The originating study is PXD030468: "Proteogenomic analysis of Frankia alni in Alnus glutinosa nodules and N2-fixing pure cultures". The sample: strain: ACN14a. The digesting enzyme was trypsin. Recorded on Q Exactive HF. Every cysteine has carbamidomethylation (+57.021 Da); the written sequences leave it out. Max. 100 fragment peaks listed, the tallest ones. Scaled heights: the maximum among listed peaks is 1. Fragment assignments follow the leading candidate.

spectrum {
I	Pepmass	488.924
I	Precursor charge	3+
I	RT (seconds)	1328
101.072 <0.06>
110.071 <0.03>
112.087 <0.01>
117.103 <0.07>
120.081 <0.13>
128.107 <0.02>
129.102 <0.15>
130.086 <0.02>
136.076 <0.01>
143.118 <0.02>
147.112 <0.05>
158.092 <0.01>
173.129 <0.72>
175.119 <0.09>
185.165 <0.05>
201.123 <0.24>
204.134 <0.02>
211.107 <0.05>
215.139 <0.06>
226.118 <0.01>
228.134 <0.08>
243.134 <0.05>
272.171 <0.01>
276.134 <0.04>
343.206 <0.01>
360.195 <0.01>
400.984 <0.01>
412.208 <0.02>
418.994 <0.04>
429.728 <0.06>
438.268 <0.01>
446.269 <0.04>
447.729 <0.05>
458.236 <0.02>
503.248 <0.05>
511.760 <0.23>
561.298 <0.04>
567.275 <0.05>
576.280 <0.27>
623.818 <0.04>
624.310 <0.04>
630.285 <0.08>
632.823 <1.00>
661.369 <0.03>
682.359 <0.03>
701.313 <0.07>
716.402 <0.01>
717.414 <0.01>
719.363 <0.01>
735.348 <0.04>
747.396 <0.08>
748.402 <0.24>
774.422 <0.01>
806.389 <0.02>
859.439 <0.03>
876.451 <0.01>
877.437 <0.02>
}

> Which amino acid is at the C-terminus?
Arginine, R.

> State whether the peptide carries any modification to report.
Modifications to report: none.

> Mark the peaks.
y1 +R 175.12
y3 +GQ 360.20
y7^2+ 412.21
y8^2+ +A 447.73
y9^2+ +Q 511.76
y10^2+ +E 576.28
y11^2+ +L 632.82
y12^2+ +V 682.36
b2 +TV 201.12
y1-17 158.09
y6-17 719.36
y7-17 806.39
y8-18 876.45
y9-17^2+ 503.25
y10-18^2+ 567.28
y11-18^2+ 623.82
y11-17^2+ 624.31
a2 173.13
internal LE-28 215.14
internal LE 243.13
Imm-Q 101.07
Imm-R-17 112.09
Imm-Y 136.08

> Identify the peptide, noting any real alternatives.
TVLEQASGYRGQR
Posterior probability: 99%